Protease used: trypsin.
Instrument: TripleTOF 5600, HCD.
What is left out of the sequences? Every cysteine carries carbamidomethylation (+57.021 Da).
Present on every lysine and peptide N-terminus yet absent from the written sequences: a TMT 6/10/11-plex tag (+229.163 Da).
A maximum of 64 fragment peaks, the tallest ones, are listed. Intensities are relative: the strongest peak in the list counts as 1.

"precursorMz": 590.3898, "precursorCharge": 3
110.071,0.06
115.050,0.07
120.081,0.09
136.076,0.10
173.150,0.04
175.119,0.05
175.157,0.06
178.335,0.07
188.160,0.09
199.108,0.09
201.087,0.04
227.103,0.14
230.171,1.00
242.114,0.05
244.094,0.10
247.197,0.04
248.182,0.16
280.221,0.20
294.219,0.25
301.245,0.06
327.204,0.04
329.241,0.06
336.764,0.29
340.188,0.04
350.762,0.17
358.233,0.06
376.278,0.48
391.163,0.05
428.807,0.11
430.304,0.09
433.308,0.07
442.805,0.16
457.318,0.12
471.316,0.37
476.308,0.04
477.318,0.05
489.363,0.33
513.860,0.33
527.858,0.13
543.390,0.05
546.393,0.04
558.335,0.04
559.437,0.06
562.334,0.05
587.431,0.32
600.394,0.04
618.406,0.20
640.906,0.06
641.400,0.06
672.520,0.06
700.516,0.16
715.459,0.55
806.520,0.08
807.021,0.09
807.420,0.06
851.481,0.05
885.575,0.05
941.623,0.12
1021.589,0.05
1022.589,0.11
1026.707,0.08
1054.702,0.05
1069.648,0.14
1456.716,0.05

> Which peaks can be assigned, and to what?
376.28 = y1 +K | 489.36 = y2 +L | 618.41 = y3 +E | 715.46 = y4 +P | 358.23 = y4++ | 1069.65 = y8 | 587.43 = b1 +K | 294.22 = b1++ | 700.52 = b2 +I | 350.76 = b2++ | 442.81 = b4++ +PS | 941.62 = b5 +G | 471.32 = b5++ | 1054.70 = b6 +L | 527.86 = b6++ | 640.91 = b8++ +PE | 600.39 = y3-H2O | 559.44 = a1 | 672.52 = a2 | 1026.71 = a6 | 199.11 = int. PE-CO | 227.10 = int. PE | 242.11 = int. PSG | 340.19 = int. LPE | 230.17 = whole tag

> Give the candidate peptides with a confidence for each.
KIPSGLPELK (confident)

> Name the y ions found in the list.
y1, y2, y3, y4 and y8.

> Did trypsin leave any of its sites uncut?
Yes, 1: after K1.

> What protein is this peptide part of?
Asporin (ASPN, Q9BXN1), residues 303 to 312.

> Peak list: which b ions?
b1, b2, b4, b5, b6 and b8.